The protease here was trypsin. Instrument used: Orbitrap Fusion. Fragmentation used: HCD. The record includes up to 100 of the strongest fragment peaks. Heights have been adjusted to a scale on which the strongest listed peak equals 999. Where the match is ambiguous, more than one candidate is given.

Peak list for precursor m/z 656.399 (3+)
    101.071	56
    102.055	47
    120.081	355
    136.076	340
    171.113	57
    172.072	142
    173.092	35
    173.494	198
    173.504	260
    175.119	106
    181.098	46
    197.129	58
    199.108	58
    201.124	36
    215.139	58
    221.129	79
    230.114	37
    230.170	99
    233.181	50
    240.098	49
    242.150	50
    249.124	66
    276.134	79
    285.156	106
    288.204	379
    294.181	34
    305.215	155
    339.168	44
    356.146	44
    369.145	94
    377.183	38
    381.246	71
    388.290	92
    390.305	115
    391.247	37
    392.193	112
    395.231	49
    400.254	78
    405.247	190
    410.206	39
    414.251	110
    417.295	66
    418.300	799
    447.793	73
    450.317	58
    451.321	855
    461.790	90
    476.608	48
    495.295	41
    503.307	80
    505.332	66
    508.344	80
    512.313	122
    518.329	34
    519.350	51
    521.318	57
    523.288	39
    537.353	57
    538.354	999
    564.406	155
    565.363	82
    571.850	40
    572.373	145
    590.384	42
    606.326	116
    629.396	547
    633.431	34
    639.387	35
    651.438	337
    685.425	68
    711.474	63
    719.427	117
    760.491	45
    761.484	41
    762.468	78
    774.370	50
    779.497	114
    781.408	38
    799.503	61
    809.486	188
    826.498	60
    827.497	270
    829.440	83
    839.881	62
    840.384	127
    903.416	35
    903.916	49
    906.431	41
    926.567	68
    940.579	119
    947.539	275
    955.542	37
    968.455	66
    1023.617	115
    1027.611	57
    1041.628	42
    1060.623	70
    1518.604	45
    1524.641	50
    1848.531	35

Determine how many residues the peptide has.
Residues: 13.

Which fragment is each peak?
451.321: y1, 538.354: y2, 651.438: y3, 779.497: y4, 926.567: y5, 1027.611: y6, 418.300: b1, 572.373: b3, 629.396: b4, 827.497: b6, 940.579: b7, 1041.628: b8, 633.431: y3-H2O, 761.484: y4-H2O, 762.468: y4-NH3, 381.246: y4-H2O++, 809.486: b6-H2O, 1023.617: b8-H2O, 390.305: a1, 799.503: a6, 171.113: internal-PT-CO, 181.098: internal-PT-H2O, 197.129: internal-TL-H2O, 199.108: internal-PT, 201.124: internal-IS, 215.139: internal-TL, 221.129: internal-TF-CO, 242.150: internal-QI, 249.124: internal-TF, 276.134: internal-FQ, 377.183: internal-TFQ, 410.206: internal-PGGPT, 523.288: internal-PGGPTL, 101.071: Imm-Q, 120.081: Imm-F, 305.215: cleaved tag

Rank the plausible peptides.
[TMTpro]-LPGGPTLTFQISK[TMTpro] [confident, 99%]

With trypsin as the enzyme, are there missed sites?
Count: 0.

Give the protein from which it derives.
Suppressor of SWI4 1 homolog (Ppan, Q91YU8), residues 102 to 114.

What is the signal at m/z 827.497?
Peak at m/z 827.497, assigned b6: the first 6 residues (LPGGPT), charge 1+.